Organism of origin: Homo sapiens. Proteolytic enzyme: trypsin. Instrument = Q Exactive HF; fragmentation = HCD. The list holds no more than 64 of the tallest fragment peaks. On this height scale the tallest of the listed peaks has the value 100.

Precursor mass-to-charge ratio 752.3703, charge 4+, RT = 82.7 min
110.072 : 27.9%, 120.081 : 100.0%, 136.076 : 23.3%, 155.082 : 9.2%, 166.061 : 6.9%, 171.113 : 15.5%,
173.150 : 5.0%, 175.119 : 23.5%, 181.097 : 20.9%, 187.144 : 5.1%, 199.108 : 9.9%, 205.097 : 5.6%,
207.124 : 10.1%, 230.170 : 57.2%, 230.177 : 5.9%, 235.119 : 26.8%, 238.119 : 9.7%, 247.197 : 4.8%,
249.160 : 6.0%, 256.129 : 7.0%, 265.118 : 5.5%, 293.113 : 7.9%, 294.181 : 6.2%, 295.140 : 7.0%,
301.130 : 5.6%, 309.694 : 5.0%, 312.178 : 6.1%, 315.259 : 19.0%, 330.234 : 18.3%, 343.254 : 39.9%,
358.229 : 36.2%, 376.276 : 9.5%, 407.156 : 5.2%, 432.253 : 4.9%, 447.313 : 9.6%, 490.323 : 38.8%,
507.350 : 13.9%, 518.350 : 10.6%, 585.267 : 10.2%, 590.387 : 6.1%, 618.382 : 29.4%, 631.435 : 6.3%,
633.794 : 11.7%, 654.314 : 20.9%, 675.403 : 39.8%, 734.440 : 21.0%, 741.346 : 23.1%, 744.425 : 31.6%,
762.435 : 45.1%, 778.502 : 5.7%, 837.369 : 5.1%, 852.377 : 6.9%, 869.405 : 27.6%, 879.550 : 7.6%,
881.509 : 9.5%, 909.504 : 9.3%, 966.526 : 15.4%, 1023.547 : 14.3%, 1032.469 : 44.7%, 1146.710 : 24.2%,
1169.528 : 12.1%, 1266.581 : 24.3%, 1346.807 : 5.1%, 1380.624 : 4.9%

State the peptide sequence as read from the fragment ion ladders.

For the precursor at m/z 752.3703 in charge state 4+, the neutral mass is 3005.452 Da.

y series read C-terminus first; origin at water plus a proton (19.018):
y1 175.119: +156.101 = R
y2 312.178: +137.059 = H
y? 654.314: +342.136 = a gap (residues unknown)
y? 741.346: +87.032 = S
y? 869.405: +128.059 = Q
y? 1032.469: +163.064 = Y
y? 1169.528: +137.059 = H
y? 1266.581: +97.053 = P
y? 1380.624: +114.043 = N
From the last y ion to the intact peptide (MH+): 1625.84 = a gap (residues unknown)

Starting from a proton (1.007), the b series reads from the N-terminus:
b1 343.254: +342.247 = L/I with the terminal +229.16
b2 490.323: +147.069 = F
b3 618.382: +128.059 = Q
b4 675.403: +57.021 = G
b5 762.435: +87.032 = S
b6 909.504: +147.069 = F
b7 966.526: +57.022 = G
b8 1023.547: +57.021 = G

Across the two ladders, b 1023.547 to the complement of y 1380.624: 603.30 = a gap (residues unknown)

Sequence with mass gaps: [TMT6plex]-LFQGSFGG<gap 603.30>NPHYQS<gap 342.136>HR. Leu and Ile weigh the same, so both are written L.

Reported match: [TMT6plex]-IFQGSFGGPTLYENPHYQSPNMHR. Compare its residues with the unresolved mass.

603.30 Da is PTLYE, whose residues add up to 603.290.
342.136 Da is PNM, whose residues add up to 342.136.
Peptide mass: 3005.445 Da (calculated).

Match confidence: 0.99
Peak labels:
- 120.08: Imm-F
- 230.17: whole tag
- 762.44: b(5)+
- 1032.47: y(8)+
- 343.25: b(1)+
- 675.40: b(4)+
- 490.32: b(2)+
- 744.43: b(5)-H2O+
- 618.38: b(3)+
- 110.07: Imm-H
- 869.41: y(7)+
- 235.12: internal PH
- 1266.58: y(10)+
- 175.12: y(1)+
- 136.08: Imm-Y
- 741.35: y(6)+
- 734.44: a(5)+
- 654.31: y(5)+
- 181.10: internal PT-H2O
- 315.26: a(1)+
- 171.11: internal PT-CO
- 966.53: b(7)+
- 1023.55: b(8)+
- 1169.53: y(9)+
- 633.79: y(10)++
- 585.27: y(9)++
- 207.12: internal PH-CO
- 199.11: internal PT
- 238.12: internal GPT-H2O
- 881.51: a(6)+
- 909.50: b(6)+
- 155.08: internal GP
- 293.11: internal YE
- 256.13: internal GPT
- 852.38: y(7)-NH3+
- 312.18: y(2)+
- 590.39: a(3)+
- 301.13: internal HY
- 205.10: internal FG
- 265.12: internal YE-CO
- 407.16: internal YEN
- 1380.62: y(11)+